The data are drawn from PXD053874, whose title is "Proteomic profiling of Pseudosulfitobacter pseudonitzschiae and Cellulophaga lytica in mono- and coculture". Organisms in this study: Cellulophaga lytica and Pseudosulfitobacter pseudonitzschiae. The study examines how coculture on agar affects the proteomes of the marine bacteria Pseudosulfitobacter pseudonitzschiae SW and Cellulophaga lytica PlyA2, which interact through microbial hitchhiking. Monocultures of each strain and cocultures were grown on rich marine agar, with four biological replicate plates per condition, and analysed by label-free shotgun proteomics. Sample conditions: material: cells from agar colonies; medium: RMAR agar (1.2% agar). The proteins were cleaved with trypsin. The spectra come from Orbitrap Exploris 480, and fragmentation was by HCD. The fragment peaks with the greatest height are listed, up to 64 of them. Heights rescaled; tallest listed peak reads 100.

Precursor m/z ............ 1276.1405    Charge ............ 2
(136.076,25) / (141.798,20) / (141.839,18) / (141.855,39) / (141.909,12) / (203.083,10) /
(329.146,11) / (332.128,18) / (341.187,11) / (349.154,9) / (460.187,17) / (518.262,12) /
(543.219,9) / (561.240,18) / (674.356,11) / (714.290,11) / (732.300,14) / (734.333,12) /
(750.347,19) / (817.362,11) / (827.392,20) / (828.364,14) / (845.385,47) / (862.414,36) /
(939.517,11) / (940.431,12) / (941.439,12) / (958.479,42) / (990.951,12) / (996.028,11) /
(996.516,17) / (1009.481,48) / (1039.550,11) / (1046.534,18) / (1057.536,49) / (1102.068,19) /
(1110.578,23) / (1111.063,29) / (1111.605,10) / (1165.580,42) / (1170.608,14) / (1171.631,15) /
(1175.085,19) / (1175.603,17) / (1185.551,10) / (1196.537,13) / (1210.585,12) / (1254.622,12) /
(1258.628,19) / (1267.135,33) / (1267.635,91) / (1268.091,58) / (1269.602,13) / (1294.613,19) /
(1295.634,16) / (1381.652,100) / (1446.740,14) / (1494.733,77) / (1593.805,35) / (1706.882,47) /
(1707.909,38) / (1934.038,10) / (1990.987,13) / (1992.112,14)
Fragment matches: 518.262 -> y5, 674.356 -> y6 +R, 862.414 -> y8 +GM, 1009.481 -> y9 +F, 1165.580 -> y11 +GV, 1294.613 -> y12 +E, 1381.652 -> y13 +S, 1494.733 -> y14 +I, 1593.805 -> y15 +V, 1706.882 -> y16 +L, 1934.038 -> y19 +GGI, 996.028 -> y20^2 +G, 1046.534 -> y21^2 +T, 1110.578 -> y22^2 +Q, 1175.085 -> y23^2 +E, 203.083 -> b2 +MA, 332.128 -> b3 +E, 460.187 -> b4 +Q, 561.240 -> b5 +T, 732.300 -> b8 +GGG, 845.385 -> b9 +I, 958.479 -> b10 +L, 1057.536 -> b11 +V, 1170.608 -> b12 +I, 1102.068 -> y22-17^2, 543.219 -> b5-18, 714.290 -> b8-18, 828.364 -> b9-17, 941.439 -> b10-17, 1267.135 -> prec-18^2, 1267.635 -> prec-17^2, 329.146 -> AEQ internal
Best hit: MAEQTGGGILVISEGVFGMRGEQGK
Match probability: 0.99
Modifications: none; Calculated monoisotopic mass: 2550.2570 Da; Error: +3.7 ppm; Share of listed intensity explained: 63%; Backbone bonds with an ion: 16 of 24; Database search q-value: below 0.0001; Organism: Cellulophaga lytica; Precursor neutral mass: 2550.266 Da